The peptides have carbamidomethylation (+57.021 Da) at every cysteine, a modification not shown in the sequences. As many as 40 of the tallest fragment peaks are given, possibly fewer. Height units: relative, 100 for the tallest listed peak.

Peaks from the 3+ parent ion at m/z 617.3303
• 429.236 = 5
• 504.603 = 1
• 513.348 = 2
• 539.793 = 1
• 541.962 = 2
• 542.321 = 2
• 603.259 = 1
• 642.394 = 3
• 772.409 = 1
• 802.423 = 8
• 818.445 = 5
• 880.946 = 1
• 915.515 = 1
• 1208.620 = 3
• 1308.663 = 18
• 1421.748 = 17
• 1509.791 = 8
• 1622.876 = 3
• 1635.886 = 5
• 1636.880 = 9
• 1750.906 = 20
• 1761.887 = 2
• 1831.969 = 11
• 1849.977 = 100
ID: VDK[hydroxyisobutyryl]ITEYLCEPLRK
Est. probability: 90%
Mods: hydroxyisobutyrylation on K3 | Elemental formula: C82H136N20O26S | Intensity explained: 86% | Cleavages seen: 9 of 13 | Neutral mass: 1848.969 Da | Order not fixed by the main ion series: T5-E6, P11-K14
Explained peaks: 513.348 [y4], 642.394 [y5], 802.423 [y6], 915.515 [y7], 539.793 [y8^2+], 1308.663 [y10], 1421.748 [y11], 1635.886 [y12], 818.445 [y12^2+], 1750.906 [y13], 429.236 [b3], 542.321 [b4], 772.409 [b6], 1849.977 [parent], 1636.880 [y12 isotope]

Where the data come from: The sample was taken from Mus musculus. enzyme=trypsin. Recorded on timsTOF Pro. These are deconvoluted peaks, so an ion of higher charge, the precursor included, can appear at its 1+ m/z.